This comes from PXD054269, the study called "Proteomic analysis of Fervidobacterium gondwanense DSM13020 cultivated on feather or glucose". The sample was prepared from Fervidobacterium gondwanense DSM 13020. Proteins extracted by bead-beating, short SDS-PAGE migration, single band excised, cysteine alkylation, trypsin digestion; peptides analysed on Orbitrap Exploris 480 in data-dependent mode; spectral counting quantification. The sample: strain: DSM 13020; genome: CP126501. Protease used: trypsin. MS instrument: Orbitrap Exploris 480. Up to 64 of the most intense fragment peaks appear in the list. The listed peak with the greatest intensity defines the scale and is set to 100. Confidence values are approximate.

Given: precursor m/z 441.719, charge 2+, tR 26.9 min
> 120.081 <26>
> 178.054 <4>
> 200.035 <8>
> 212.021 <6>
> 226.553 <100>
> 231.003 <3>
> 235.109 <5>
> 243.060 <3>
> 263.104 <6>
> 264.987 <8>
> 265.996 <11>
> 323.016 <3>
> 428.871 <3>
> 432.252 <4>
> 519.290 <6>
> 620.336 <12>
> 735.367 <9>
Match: FDTSGSLR
Est. probability: 99%
PTMs: none; Formula: C37H59N11O14; Calculated mass: 881.4243 Da; Matched intensity: 31%; Bond coverage: 4 of 7; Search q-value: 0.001; Protein: nicotinate phosphoribosyltransferase (SAMN02745226_00890, A0A1M7SI54); Measured neutral mass: 881.423 Da; Order taken from the database: G5-R8
Interpreted peaks:
120.081  F immonium
235.109  a2
263.104  b2
432.252  y4
519.290  y5
620.336  y6
735.367  y7